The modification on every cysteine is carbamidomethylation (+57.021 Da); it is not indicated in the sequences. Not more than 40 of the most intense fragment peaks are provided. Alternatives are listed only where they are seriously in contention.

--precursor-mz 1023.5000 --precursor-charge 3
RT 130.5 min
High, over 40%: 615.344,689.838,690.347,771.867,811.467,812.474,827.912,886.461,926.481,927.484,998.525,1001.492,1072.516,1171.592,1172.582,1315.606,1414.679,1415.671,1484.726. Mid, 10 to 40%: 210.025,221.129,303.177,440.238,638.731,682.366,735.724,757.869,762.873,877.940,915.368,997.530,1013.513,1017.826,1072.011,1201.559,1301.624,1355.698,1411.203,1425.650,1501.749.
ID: TFGDGVIHVSHIDYLVNEADGFELHQR
Estimated probability: 0.99
PTMs: none; Monoisotopic mass: 3067.4788 Da; Precursor error: -0.2 ppm; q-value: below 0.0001; Protein match: Acetyl-CoA hydrolase (acer-1, Q18599); Taxon: Caenorhabditis elegans; Residues the ladder does not order: T1-I7, H8-V9, H11-D13, Y14-L15, G21-F22, E23-L24, Q26-R27
Peaks accounted for: 221.129 [a2]; 303.177 [y2]; 440.238 [y3]; 682.366 [y5]; 689.838 [b13²⁺]; 690.347 [b7]; 827.912 [b15²⁺]; 886.461 [y7]; 926.481 [b9]; 927.484 [b9+i]; 1001.492 [y8]; 1013.513 [b10]; 1017.826 [precursor-NH3³⁺]; 1072.011 [y18²⁺]; 1072.516 [y9]; 1201.559 [y10]; 1315.606 [y11]; 1414.679 [y12]; 1415.671 [y12+i]

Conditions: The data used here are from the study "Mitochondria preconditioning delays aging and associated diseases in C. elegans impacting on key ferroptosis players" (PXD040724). The sample originates from Caenorhabditis elegans. Experimental condition: material: whole worms; extract: tryptic digest of worm lysate. Cleavage enzyme: trypsin. These spectra were measured on Q Exactive.